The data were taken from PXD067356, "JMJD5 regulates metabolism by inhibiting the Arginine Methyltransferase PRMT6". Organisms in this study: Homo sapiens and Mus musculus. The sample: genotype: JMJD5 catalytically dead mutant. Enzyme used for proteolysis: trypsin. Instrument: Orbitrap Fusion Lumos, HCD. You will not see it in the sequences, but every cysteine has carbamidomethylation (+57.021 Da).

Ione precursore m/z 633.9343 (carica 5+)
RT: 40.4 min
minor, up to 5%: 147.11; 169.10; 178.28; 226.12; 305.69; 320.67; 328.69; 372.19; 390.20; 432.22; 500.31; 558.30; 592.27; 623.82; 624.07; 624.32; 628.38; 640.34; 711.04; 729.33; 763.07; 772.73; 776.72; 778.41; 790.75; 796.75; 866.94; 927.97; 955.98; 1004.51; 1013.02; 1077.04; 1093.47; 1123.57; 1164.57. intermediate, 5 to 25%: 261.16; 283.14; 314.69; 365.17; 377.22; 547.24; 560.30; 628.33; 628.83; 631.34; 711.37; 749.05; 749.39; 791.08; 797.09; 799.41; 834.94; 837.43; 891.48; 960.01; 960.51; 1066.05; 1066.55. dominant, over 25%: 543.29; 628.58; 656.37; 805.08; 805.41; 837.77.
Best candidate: SRIADLPPANPDHIGGYRLATATFAGIENK
How sure: near certain
Modified residues: none; Formula: C140H221N41O43; Mass error: -0.5 ppm; Share of listed intensity explained: 77%; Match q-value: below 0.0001; Neutral mass: 3164.635 Da; Residues whose order the peaks leave open: S1-D5, P11-D12, G15-A22, G26-I27
Assignments:
147.11: y1
169.10: internal PA
261.16: y2
283.14: internal PAN
328.69: b6^2
372.19: y3-H2O
377.22: b7^2
390.20: y3
543.29: b5
558.30: b11-NH3^2
560.30: y5
592.27: internal PPANPD
624.32: b12^2
628.38: a6
631.34: y6
640.34: y18^3
656.37: b6
711.04: y20^3
711.37: y20^3 13C
749.05: y21^3
749.39: y21^3 13C
763.07: b22^3
772.73: y22^3
778.41: y7
796.75: b23^3
797.09: b23^3 13C
805.08: y23^3
805.41: y23^3 13C
834.94: y16^2
837.43: y24^3
837.77: y24^3 13C
891.48: y17^2
960.01: y18^2
960.51: y18^2 13C
1066.05: y20^2
1066.55: y20^2 13C